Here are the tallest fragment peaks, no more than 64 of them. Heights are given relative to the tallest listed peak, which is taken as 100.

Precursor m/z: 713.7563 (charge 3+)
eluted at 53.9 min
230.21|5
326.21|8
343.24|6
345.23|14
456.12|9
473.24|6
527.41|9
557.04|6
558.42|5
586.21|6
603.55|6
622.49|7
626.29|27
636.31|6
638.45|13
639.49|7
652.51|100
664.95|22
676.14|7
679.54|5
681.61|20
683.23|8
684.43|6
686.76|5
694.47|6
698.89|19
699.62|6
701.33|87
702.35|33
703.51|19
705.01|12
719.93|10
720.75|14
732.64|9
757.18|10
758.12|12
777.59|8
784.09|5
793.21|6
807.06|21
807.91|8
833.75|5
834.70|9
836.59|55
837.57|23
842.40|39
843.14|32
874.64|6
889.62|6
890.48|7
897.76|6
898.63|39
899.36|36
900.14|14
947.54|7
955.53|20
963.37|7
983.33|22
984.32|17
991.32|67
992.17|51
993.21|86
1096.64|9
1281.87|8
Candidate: [TMT6plex]-DQLDSTGK[TMT6plex]PLVALPAR, 99%
Monoisotopic mass: 2138.2465 Da
Error: +0.3 ppm
Cleavages seen: 10 of 15
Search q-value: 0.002
Source protein: Transcription termination factor 2 (Ttf2, Q5NC05)
Location: 799-814
Measured neutral mass: 2138.247 Da
Annotation: [(652.51, "b_8++"), (701.33, "b_4+"), (836.59, "y_8+"), (842.40, "b_12++"), (899.36, "b_13++"), (702.35, "b_4+ iso1"), (626.29, "y_6+ or y_10++"), (837.57, "y_8+ iso1"), (983.33, "b_15++"), (807.06, "b_11++"), (345.23, "b_1+"), (719.93, "y_12++"), (456.12, "y_4+ or b_2-NH3+"), (527.41, "y_5+"), (777.59, "y_13++"), (326.21, "y_3-NH3+"), (947.54, "b_14++"), (586.21, "b_3+"), (473.24, "b_2+"), (343.24, "y_3+"), (558.42, "a_3+")]

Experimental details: Species in the dataset: Homo sapiens and Mus musculus. Conditions of this sample: material: sorted blood reticulocytes; method: TMT multiplexed, SPS-MS3 with FAIMS; fraction: BPRP fraction 07. Protein digestion was performed with trypsin. The peptide ions were fragmented by CID. Expect fragment mass errors of up to 0.5 m/z.